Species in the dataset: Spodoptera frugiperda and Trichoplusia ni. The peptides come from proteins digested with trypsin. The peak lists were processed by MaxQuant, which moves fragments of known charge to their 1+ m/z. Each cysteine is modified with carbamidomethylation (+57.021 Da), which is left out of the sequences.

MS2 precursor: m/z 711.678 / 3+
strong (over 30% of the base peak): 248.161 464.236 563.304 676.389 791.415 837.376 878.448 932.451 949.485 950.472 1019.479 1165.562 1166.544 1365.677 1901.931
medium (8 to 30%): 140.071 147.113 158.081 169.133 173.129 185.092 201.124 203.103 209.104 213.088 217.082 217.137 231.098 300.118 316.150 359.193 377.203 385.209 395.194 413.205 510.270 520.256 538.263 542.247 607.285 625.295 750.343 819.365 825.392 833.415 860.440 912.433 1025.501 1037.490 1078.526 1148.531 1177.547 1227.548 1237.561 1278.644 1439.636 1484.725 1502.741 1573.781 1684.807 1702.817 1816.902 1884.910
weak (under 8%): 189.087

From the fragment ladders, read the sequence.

Neutral precursor mass: 2132.012 Da, from m/z 711.678 at charge 3+.

y series, C-terminal residue first, counted from water plus a proton (19.018):
y1 147.113: +128.095 = K
y2 248.161: +101.048 = T
y3 377.203: +129.042 = E
y4 464.236: +87.033 = S
y5 563.304: +99.068 = V
y6 676.389: +113.085 = L/I
y7 791.415: +115.026 = D
y8 878.448: +87.033 = S
y9 949.485: +71.037 = A
y10 1078.526: +129.041 = E
y11 1165.562: +87.036 = S
y12 1278.644: +113.082 = L/I
y13 1365.677: +87.033 = S
y14 1502.741: +137.064 = H
y15 1573.781: +71.040 = A
y16 1702.817: +129.036 = E
Remaining mass between the last y ion and MH+: 430.20 = unidentified residues

These singly charged ions give only part of the sequence: [gap 430.20]EAHSLSEASDLVSETK. Mass does not tell L from I, so L stands for either.

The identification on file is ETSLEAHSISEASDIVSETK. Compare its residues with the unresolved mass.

430.20 Da is ETSL, whose residues add up to 430.206.
Total: 2132.012 Da calculated, 2132.012 Da from the precursor.

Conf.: near certain, 99%
Peak assignments: 878.448 (y(8)) | 563.304 (y(5)) | 464.236 (y(4)) | 1166.544 (b(11)-H2O) | 791.415 (y(7)) | 676.389 (y(6)) | 837.376 (b(8)-H2O) | 248.161 (y(2)) | 949.485 (y(9)) | 932.451 (y(9)-NH3) | 1165.562 (y(11)) | 1365.677 (y(13)) | 1037.490 (b(10)-H2O) | 1148.531 (y(11)-NH3) | 1439.636 (b(14)-H2O) | 413.205 (b(4)-H2O) | 1078.526 (y(10)) | 1502.741 (y(14)) | 203.103 (a(2)) | 217.082 (int(SE)) | 213.088 (b(2)-H2O) | 750.343 (b(7)-H2O) | 1884.910 (y(18)-H2O) | 1278.644 (y(12)) | 1237.561 (b(12)-H2O) | 1684.807 (y(16)-H2O) | 359.193 (y(3)-H2O) | 201.124 (int(SL)) | 316.150 (int(SDI)) | 1702.817 (y(16)) | 300.118 (b(3)-H2O) | 147.113 (y(1)) | 231.098 (b(2)) | 1484.725 (y(14)-H2O) | 377.203 (y(3)) | 173.129 (int(SL-CO)) | 209.104 (int(AH)) | 542.247 (b(5)-H2O) | 1573.781 (y(15)) | 860.440 (y(8)-H2O) | 189.087 (int(TS))